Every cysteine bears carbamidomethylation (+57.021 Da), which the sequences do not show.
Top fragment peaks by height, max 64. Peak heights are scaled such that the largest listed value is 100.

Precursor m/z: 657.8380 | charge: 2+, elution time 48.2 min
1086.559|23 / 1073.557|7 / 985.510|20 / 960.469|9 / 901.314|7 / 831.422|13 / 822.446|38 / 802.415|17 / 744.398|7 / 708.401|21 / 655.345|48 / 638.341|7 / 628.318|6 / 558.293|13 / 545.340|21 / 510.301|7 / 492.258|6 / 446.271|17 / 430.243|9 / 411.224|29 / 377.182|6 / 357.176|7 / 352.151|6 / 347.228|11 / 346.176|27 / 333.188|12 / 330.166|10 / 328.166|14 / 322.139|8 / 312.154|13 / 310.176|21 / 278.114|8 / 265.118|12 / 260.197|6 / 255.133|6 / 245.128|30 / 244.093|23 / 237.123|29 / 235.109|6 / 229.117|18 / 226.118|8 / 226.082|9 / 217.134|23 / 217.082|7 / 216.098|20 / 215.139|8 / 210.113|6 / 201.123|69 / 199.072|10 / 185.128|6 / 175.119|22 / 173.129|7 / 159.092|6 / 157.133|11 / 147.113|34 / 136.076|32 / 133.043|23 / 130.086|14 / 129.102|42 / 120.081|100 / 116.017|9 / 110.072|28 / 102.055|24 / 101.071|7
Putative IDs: {"DITYNYVISAR": "99%"}
PTMs: none | Chemical formula: C59H91N15O19 | Monoisotopic mass: 1313.6616 Da | Share of listed intensity explained: 29% | Bonds covered: 8 of 10 | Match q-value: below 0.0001 | Order not shown by the fragments: D1-I2, S9-A10
Identified fragments:
m/z 136.076: imm Y
m/z 175.119: y1
m/z 201.123: a2
m/z 229.117: b2
m/z 312.154: b3-18
m/z 330.166: b3
m/z 333.188: y3
m/z 377.182: internal-NYV
m/z 446.271: y4
m/z 545.340: y5
m/z 708.401: y6
m/z 822.446: y7
m/z 985.510: y8
m/z 1086.559: y9

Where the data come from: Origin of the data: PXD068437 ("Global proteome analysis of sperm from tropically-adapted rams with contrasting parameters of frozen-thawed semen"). Species of origin: Ovis aries. Conditions of this sample: strain: hair sheep. Enzyme used for proteolysis: trypsin. Instrument for these spectra: Q Exactive Plus.